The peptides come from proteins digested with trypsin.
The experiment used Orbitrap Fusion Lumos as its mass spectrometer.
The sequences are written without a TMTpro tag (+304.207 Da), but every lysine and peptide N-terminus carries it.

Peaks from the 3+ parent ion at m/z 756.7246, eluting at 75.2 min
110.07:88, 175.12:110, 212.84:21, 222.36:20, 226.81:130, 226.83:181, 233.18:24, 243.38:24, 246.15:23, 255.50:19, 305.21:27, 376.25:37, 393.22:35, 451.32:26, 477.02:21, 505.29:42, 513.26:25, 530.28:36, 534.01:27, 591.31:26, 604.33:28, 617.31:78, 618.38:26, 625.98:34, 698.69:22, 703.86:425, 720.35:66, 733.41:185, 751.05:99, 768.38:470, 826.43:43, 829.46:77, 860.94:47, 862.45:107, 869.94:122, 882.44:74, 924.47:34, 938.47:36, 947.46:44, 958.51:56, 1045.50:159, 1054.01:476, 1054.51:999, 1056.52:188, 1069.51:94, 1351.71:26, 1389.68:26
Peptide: AELDEYREELVSHFAR, 99%
Molecular formula: C94[13C]7H155N25[15N]2O32
Mass error: +0.6 ppm
Precursor neutral mass: 2267.152 Da
Matched peaks:
ion	m/z
y1+	175.12
y2+	246.15
y3+	393.22
y4+	530.28
y5+	617.31
y7+	829.46
y8+	958.51
y11++	703.86
y12++	768.38
y14++	882.44
b1+	376.25
b2+	505.29
b3+	618.38
b4+	733.41
b5+	862.45
b7++	591.31
b9++	720.35
b11++	826.43
b12++	869.94
b13++	938.47
y4-NH3+	513.26
y11-NH3+	1389.68
b12-H2O++	860.94
precursor-NH3+++	751.05
immonium H	110.07
tag ion	305.21